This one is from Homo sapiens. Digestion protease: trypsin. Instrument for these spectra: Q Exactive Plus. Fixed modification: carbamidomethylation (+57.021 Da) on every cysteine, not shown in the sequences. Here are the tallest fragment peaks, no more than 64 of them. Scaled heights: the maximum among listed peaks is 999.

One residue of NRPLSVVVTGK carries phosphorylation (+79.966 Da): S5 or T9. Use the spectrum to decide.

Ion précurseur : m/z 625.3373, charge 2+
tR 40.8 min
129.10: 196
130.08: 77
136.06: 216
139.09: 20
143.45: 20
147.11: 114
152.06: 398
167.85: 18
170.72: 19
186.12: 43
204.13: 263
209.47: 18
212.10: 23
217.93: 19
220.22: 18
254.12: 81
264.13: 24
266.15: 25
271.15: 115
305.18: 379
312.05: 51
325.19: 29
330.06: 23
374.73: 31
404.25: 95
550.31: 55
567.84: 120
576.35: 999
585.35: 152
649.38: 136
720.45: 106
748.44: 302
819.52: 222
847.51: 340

y3 at 305.18 and y4 at 404.25 can be explained by S5 but not by T9. The site of modification is S5; the peptide is NRPLS(ph)VVVTGK.

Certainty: very high, 99%
Explained peaks:
m/z 129.10: y1-18
m/z 130.08: y1-17
m/z 147.11: y1
m/z 186.12: y2-18
m/z 204.13: y2
m/z 254.12: b2-17
m/z 271.15: b2
m/z 305.18: y3
m/z 325.19: b6-98^2
m/z 374.73: b7-98^2
m/z 404.25: y4
m/z 550.31: b5-98
m/z 576.35: parent-98^2
m/z 649.38: b6-98
m/z 748.44: b7-98
m/z 847.51: b8-98